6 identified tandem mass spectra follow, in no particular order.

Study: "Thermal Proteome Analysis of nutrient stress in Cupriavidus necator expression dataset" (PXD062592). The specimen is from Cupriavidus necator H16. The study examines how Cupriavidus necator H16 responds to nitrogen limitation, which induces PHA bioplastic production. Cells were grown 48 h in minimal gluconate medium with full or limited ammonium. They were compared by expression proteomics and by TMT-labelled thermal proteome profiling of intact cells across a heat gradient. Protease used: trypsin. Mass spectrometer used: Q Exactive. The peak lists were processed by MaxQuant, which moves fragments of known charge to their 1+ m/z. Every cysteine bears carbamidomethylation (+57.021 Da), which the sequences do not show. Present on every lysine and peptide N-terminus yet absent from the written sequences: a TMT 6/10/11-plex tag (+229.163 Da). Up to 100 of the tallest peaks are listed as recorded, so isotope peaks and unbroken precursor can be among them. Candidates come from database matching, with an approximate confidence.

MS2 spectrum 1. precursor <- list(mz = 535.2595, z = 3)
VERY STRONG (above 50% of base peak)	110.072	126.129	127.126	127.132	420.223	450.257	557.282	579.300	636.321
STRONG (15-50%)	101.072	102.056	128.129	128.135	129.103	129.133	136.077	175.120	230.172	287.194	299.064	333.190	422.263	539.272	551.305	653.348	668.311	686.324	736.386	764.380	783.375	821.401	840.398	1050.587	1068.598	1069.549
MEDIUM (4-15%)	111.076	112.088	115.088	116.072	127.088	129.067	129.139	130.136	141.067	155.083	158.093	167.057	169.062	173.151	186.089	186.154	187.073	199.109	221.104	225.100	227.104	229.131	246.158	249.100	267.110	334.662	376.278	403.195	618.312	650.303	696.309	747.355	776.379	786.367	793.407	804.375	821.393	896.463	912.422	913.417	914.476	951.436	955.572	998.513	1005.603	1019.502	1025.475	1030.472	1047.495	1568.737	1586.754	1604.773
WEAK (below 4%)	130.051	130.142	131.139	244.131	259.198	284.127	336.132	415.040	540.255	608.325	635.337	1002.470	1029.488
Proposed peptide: GYEGQGPEHSSAR
Match confidence: very high, 99%
Bond coverage: 12 of 12 | From protein: 2-oxoglutarate dehydrogenase E1 component (odhA, Q59106) | Species: Cupriavidus necator | Measured neutral mass: 1602.757 Da | Termini: one end was not made by the enzyme
Peak identities: imm Q = 101.072; imm E = 102.056; imm H = 110.072; imm H isotope = 111.076; imm R-NH3 = 112.088; tag reporter = 126.129; int GP-CO = 127.088; tag reporter = 127.126; tag reporter = 127.132; tag reporter = 128.129; tag reporter = 128.135; tag reporter = 129.133; tag reporter = 129.139; tag reporter = 130.136; tag reporter = 130.142; tag reporter = 131.139; imm Y = 136.077; int GP = 155.083; y(1)-NH3 = 158.093; int EG-H2O = 169.062; y(1) = 175.120; int GQ = 186.089; int EG = 187.073; int PE-CO = 199.109; int HS = 225.100; int PE = 227.104; y(2)-NH3 = 229.131; intact tag = 230.172; y(2) = 246.158; int EH-H2O = 249.100; a(1) = 259.198; int EH = 267.110; int GPE = 284.127; b(1) = 287.194; y(3) = 333.190; y(6)-H2O²⁺ = 334.662; y(4)-NH3 = 403.195; y(4) = 420.223; a(2) = 422.263; b(2) = 450.257; y(5)-H2O = 539.272; y(5)-NH3 = 540.255; a(3) = 551.305; y(5) = 557.282; b(3) = 579.300; a(4) = 608.325; b(4)-H2O = 618.312; b(4) = 636.321; y(6)-H2O = 668.311; y(6) = 686.324; a(5) = 736.386; b(5)-NH3 = 747.355; b(5) = 764.380; y(7) = 783.375; a(6) = 793.407; b(6)-NH3 = 804.375; b(6) = 821.401; y(8) = 840.398; y(9)-NH3 = 951.436; a(8) = 1019.502; y(10) = 1025.475; b(8)-H2O = 1029.488; b(8)-NH3 = 1030.472; b(8) = 1047.495

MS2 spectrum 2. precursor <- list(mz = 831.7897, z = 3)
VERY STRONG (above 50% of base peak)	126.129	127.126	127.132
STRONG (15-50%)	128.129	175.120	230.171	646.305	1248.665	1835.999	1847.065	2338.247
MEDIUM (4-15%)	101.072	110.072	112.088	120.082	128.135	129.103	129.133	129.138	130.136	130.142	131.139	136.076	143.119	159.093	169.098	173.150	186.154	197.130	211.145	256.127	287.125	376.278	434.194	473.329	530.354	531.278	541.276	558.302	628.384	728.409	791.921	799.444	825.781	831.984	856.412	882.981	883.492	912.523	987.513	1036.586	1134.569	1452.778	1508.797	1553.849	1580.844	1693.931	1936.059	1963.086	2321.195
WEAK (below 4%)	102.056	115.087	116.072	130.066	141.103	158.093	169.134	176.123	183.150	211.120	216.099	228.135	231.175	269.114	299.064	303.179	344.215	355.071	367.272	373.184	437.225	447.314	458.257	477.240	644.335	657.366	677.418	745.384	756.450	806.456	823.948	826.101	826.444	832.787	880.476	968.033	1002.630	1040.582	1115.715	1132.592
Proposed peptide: WDDARPLLQQQLAAVPASQR via the M+1 peak
Match confidence: very high, 99%
Bond coverage: 11 of 19 | From protein: O-linked N-acetylglucosamine transferase OGT (H16_A0376, Q0KEP5) | Species: Cupriavidus necator | Measured neutral mass: 2492.347 Da (M+1 peak)
Peak identities: imm Q = 101.072; imm R-NH3 = 112.088; tag reporter = 126.129; tag reporter = 127.126; tag reporter = 127.132; tag reporter = 128.129; tag reporter = 128.135; tag reporter = 129.133; tag reporter = 129.138; tag reporter = 130.136; tag reporter = 130.142; tag reporter = 131.139; y(1)-NH3 = 158.093; imm W = 159.093; y(1) = 175.120; y(1) isotope = 176.123; intact tag = 230.171; intact tag isotope = 231.175; y(2) = 303.179; y(3)-NH3 = 373.184; b(5)²⁺ = 437.225; b(6)-NH3²⁺ = 477.240; b(2) = 531.278; y(5)-NH3 = 541.276; y(5) = 558.302; b(3) = 646.305; y(6) = 657.366; y(7) = 728.409; y(8) = 799.444; precursor-NH3³⁺ = 825.781; b(5)-NH3 = 856.412; b(13)²⁺ = 882.981; y(9) = 912.523; b(15)²⁺ = 968.033; y(10) = 1040.582; b(10) = 1452.778; b(11) = 1580.844; b(12) = 1693.931; b(14) = 1835.999; y(17) = 1847.065

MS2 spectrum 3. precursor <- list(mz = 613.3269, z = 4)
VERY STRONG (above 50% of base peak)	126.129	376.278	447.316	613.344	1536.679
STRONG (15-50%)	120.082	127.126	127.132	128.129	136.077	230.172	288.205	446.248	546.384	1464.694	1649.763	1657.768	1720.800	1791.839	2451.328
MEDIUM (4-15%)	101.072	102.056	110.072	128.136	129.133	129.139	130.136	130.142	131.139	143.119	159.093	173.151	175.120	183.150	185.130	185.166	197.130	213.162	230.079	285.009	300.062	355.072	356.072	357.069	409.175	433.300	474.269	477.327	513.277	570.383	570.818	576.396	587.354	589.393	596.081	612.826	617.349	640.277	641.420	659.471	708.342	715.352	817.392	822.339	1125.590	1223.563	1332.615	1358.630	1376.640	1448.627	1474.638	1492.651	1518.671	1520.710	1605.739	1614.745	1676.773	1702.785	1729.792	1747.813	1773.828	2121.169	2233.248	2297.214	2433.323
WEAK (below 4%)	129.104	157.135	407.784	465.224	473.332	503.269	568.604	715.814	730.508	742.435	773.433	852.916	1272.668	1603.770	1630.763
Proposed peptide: SEPGDGGPIATTADLAALVAK, carrying a calcium ion in place of two protons (+37.947 Da) at an undetermined site
Match confidence: high, 90%
From protein: Ribosomal RNA small subunit methyltransferase H (rsmH, Q0K6L6) | Species: Cupriavidus necator | Measured neutral mass: 2449.278 Da
Peak identities: imm E = 102.056; tag reporter = 126.129; tag reporter = 127.126; tag reporter = 127.132; tag reporter = 128.129; tag reporter = 128.136; tag reporter = 129.133; tag reporter = 129.139; tag reporter = 130.136; tag reporter = 130.142; tag reporter = 131.139; int IA-CO = 157.135; int IA = 185.130; int LV-CO = 185.166; int LV = 213.162; int GDG = 230.079; intact tag = 230.172; y(1) = 376.278; b(2) = 446.248; y(2) = 447.316; y(3) = 546.384; y(4) = 659.471; b(5) = 715.352; y(5) = 730.508; b(14)-H2O = 1518.671; b(14) = 1536.679; b(15) = 1649.763; b(16)-H2O = 1702.785; b(16) = 1720.800; b(17)-H2O = 1773.828; b(17) = 1791.839

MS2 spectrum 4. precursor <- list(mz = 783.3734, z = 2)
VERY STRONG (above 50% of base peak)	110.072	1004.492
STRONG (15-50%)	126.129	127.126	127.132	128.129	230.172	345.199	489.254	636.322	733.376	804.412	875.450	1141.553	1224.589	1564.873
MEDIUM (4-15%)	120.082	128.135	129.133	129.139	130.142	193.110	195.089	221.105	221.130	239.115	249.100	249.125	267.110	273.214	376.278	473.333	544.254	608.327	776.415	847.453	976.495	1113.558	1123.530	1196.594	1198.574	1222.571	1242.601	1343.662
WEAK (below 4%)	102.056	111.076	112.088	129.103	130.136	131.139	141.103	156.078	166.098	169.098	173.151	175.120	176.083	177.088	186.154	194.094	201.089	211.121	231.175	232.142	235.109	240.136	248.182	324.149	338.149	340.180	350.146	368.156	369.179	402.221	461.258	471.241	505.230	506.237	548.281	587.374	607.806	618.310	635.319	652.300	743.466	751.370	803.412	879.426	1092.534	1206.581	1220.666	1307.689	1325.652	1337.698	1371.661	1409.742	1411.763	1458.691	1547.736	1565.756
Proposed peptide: DGSFPAAEHTFSA
Match confidence: very high, 99%
Bond coverage: 11 of 12 | From protein: 3-methyl-2-oxobutanoate hydroxymethyltransferase (panB, Q0K762) | Species: Cupriavidus necator | Measured neutral mass: 1564.732 Da
Peak identities: imm E = 102.056; imm H = 110.072; imm H isotope = 111.076; imm F = 120.082; tag reporter = 126.129; tag reporter = 127.126; tag reporter = 127.132; tag reporter = 128.129; tag reporter = 128.135; tag reporter = 129.133; tag reporter = 129.139; tag reporter = 130.136; tag reporter = 130.142; tag reporter = 131.139; int PA-CO = 141.103; int PA = 169.098; y(2) = 177.088; int AE = 201.089; int HT-CO = 211.121; int HT-H2O = 221.105; int TF-CO = 221.130; intact tag = 230.172; intact tag isotope = 231.175; int SF = 235.109; int HT = 239.115; int PAA = 240.136; int EH-H2O = 249.100; int TF = 249.125; int EH = 267.110; int AEH = 338.149; b(1) = 345.199; int EHT-H2O = 350.146; int EHT = 368.156; int PAAE = 369.179; b(2) = 402.221; a(3) = 461.258; b(3)-H2O = 471.241; b(3) = 489.254; int PAAEH = 506.237; y(5)-H2O = 544.254; a(4) = 608.327; b(4)-H2O = 618.310; b(4) = 636.322; b(5) = 733.376; a(6) = 776.415; b(6) = 804.412; a(7) = 847.453; b(7) = 875.450; a(8) = 976.495; b(8) = 1004.492; a(9) = 1113.558; b(9) = 1141.553; b(10)-H2O = 1224.589; b(10) = 1242.601; b(11)-H2O = 1371.661; b(12)-H2O = 1458.691; precursor = 1565.756

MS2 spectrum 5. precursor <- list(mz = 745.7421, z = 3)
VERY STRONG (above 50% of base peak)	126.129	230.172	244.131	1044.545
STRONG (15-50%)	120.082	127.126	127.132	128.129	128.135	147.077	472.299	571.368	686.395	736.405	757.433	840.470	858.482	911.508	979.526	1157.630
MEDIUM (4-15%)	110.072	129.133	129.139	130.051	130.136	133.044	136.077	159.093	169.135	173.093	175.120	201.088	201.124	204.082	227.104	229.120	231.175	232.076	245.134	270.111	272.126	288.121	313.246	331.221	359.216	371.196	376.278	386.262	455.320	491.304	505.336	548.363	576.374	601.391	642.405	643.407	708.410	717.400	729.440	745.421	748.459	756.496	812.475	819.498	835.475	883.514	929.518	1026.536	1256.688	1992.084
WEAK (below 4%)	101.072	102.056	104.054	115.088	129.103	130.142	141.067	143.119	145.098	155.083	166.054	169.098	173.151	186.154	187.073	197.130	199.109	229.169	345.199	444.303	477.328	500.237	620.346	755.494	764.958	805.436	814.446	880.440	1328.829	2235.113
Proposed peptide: EIVDATADLVCAFKPQ
Match confidence: very high, 99%
Bond coverage: 15 of 15 | From protein: Orotidine 5'-phosphate decarboxylase (pyrF, Q0K6Y9) | Species: Cupriavidus necator | Measured neutral mass: 2234.204 Da | Termini: one end was not made by the enzyme
Peak identities: imm Q = 101.072; imm E = 102.056; imm F = 120.082; tag reporter = 126.129; tag reporter = 127.126; tag reporter = 127.132; tag reporter = 128.129; tag reporter = 128.135; tag reporter = 129.133; tag reporter = 129.139; tag reporter = 130.136; tag reporter = 130.142; imm C(cam) = 133.044; int AT-CO = 145.098; y(1) = 147.077; int AT-H2O = 155.083; int AT = 173.093; int DA = 187.073; int DL-CO = 201.124; int CA-CO = 204.082; y(2)-NH3 = 227.104; int DL = 229.120; intact tag = 230.172; intact tag isotope = 231.175; int CA = 232.076; y(2) = 244.131; y(2) isotope = 245.134; int DAT-H2O = 270.111; int DAT = 288.121; a(1) = 331.221; b(1) = 359.216; a(2) = 444.303; int KP = 455.320; b(2) = 472.299; int FK = 505.336; b(3) = 571.368; int AFK = 576.374; y(3) = 601.391; b(4) = 686.395; a(5) = 729.440; int CAFK = 736.405; y(4) = 748.459; b(5) = 757.433; y(5) = 819.498; b(6)-H2O = 840.470; b(6) = 858.482; b(7)-H2O = 911.508; b(7) = 929.518; y(6) = 979.526; b(8)-H2O = 1026.536; b(8) = 1044.545; b(9) = 1157.630; b(10) = 1256.688; b(14) = 1992.084

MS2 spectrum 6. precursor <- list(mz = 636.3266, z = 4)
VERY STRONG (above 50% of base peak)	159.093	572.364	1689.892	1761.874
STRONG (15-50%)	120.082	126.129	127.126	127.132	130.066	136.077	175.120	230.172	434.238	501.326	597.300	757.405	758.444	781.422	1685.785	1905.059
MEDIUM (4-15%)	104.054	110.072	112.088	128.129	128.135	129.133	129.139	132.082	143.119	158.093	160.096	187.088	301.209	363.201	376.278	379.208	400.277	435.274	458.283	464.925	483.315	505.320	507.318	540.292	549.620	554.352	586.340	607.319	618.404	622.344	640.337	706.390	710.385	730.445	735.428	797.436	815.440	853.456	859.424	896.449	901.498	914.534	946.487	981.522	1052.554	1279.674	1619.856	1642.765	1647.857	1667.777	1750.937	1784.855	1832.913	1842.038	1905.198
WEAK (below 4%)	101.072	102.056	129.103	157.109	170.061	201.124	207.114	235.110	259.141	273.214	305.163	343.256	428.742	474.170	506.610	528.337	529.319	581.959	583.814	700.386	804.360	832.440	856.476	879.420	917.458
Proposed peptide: AVTAWVGLGANLPEDAIYASTR, carrying a calcium ion in place of two protons (+37.947 Da) at an undetermined site
Match confidence: high, 90%
From protein: DUF1254 domain-containing protein (H16_B1582, Q0K0V5) | Species: Cupriavidus necator | Measured neutral mass: 2541.277 Da
Peak identities: imm R-NH3 = 112.088; tag reporter = 126.129; tag reporter = 127.126; tag reporter = 127.132; tag reporter = 128.129; tag reporter = 128.135; tag reporter = 129.133; tag reporter = 129.139; imm Y = 136.077; y(1)-H2O = 157.109; y(1)-NH3 = 158.093; imm W = 159.093; imm W isotope = 160.096; y(1) = 175.120; int VT = 201.124; int YA-CO = 207.114; intact tag = 230.172; int YA = 235.110; y(2)-NH3 = 259.141; a(1) = 273.214; b(1) = 301.209; y(3) = 363.201; b(2) = 400.277; y(4) = 434.238; b(3)-H2O = 483.315; b(3) = 501.326; b(4)-H2O = 554.352; b(4) = 572.364; y(5) = 597.300; y(6) = 710.385; a(5) = 730.445; b(5) = 758.444; y(7) = 781.422; y(8)-NH3 = 879.420; y(8) = 896.449; b(7) = 914.534; y(16)-H2O = 1667.777; y(16) = 1685.785; b(15) = 1761.874; y(17) = 1784.855; b(16) = 1832.913